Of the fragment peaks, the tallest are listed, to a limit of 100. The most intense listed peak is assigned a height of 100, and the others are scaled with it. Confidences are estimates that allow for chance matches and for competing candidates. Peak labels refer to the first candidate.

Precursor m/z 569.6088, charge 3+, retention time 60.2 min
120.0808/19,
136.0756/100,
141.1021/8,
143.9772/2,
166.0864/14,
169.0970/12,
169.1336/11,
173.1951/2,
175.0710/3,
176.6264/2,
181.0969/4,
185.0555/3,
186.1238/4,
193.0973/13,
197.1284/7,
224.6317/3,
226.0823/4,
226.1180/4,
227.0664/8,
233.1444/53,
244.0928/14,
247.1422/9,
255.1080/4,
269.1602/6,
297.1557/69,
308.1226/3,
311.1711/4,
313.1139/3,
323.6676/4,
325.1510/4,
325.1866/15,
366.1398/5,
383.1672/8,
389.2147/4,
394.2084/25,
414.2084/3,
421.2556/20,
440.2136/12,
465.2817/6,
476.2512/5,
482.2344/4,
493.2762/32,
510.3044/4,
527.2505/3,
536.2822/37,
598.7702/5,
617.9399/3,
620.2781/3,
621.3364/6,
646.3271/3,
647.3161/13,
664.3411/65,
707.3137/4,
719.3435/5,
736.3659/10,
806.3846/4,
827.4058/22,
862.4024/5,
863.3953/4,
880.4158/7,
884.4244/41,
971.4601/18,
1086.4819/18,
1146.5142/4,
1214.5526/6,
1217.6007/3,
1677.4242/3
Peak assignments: 166.0864: y(1)+, 421.2556: y(3)+, 536.2822: y(4)+, 664.3411: y(5)+, 827.4058: y(6)+, 414.2084: y(6)++, 884.4244: y(7)+, 971.4601: y(8)+, 1086.4819: y(9)+, 1214.5526: y(10)+, 169.0970: b(2)+, 297.1557: b(3)+, 394.2084: b(4)+, 493.2762: b(5)+, 621.3364: b(6)+, 736.3659: b(7)+, 880.4158: b(9)+, 247.1422: y(2)-H2O+, 646.3271: y(5)-H2O+, 647.3161: y(5)-NH3+, 323.6676: y(5)-H2O++, 598.7702: y(10)-H2O++, 476.2512: b(5)-NH3+, 862.4024: b(9)-H2O+, 863.3953: b(9)-NH3+, 141.1021: a(2)+, 269.1602: a(3)+, 465.2817: a(5)+, 169.1336: internal-PV-CO, 197.1284: internal-PV, 226.1180: internal-QP, 244.0928: internal-QD, 308.1226: internal-SGY, 325.1866: internal-QPV, 440.2136: internal-PVQD, 120.0808: imm(F), 136.0756: imm(Y)
Likeliest peptide: PAQPVQDSGYQDRVF (0.99)
Elemental formula: C75H111N21O25
Precursor error: -0.8 ppm
Bonds covered: 12 of 14
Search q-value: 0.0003
Order not fixed by the main ion series: P1-A2, R13-V14

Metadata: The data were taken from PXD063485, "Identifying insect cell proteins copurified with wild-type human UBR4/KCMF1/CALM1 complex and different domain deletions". Source species: Trichoplusia ni. The sample: strain: High Five cells; material: purified recombinant human UBR4/KCMF1/CALM1 complex with copurified insect proteins; extract: HisTrap affinity and size-exclusion purification. The enzyme used for digestion was trypsin. Instrument = Orbitrap Exploris 480; fragmentation = HCD.